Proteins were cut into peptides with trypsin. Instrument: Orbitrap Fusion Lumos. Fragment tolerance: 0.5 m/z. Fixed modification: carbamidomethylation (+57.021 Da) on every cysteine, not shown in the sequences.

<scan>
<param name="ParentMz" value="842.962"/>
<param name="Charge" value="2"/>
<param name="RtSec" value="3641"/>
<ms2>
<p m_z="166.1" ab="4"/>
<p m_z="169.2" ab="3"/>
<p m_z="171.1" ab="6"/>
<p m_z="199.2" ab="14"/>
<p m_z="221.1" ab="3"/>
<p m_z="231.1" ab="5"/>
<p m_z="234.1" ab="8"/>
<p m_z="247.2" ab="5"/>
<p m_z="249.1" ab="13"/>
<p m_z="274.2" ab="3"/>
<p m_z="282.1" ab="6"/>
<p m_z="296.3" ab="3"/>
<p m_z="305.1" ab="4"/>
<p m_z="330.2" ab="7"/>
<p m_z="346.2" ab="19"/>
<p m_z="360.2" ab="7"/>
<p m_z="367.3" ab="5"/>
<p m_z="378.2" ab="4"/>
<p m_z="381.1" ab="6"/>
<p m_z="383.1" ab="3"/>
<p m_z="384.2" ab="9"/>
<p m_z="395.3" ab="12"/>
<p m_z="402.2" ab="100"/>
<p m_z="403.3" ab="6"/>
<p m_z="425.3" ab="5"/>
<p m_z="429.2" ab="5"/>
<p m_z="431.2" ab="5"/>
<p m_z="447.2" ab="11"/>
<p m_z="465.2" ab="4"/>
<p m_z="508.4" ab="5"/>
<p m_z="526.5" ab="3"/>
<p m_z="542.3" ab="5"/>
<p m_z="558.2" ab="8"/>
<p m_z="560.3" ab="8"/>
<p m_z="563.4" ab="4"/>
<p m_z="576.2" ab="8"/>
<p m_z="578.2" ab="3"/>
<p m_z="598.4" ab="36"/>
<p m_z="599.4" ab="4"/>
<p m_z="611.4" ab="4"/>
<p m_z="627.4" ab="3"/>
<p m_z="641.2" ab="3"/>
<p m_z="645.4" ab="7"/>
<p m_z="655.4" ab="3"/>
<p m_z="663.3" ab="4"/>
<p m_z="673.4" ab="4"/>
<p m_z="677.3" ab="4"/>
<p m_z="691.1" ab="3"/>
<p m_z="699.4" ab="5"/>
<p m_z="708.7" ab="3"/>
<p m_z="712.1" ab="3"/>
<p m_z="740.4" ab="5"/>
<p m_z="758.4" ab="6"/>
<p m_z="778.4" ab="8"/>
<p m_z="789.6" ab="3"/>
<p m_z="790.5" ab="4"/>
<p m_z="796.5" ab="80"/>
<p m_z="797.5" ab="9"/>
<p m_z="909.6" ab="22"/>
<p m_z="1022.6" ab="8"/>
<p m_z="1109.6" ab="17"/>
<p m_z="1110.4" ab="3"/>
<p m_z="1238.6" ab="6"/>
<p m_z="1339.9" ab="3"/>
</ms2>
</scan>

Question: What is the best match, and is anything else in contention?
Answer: VVM[Oxidation]TESLLPTPVPASK
Match probability: 99%
Competing matches: none found

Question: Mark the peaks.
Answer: a2 at 171.1; b2 at 199.2; y2 at 234.1; y3 at 305.1; b3 at 346.2; y4-H2O at 384.2; y4 at 402.2; y4 13C at 403.3; b4-H2O at 429.2; b4 at 447.2; b5-H2O at 558.2; b5 at 576.2; y6 at 598.4; y6 13C at 599.4; b6-H2O at 645.4; b6 at 663.3; y7 at 699.4; b7-H2O at 758.4; y8-H2O at 778.4; y8 at 796.5; y8 13C at 797.5; y9 at 909.6; y10 at 1022.6; y11 at 1109.6; y12 at 1238.6; y13 at 1339.9

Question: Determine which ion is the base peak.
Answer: Ion y4 is the peak at m/z 402.2: the last 4 residues (PASK), charge 1+.

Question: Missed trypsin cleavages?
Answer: None present.

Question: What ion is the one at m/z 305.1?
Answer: The ion at m/z 305.1 is y3, corresponding to the last 3 residues (ASK), charge 1+.

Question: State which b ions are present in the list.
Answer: b2, b3, b4, b5 and b6.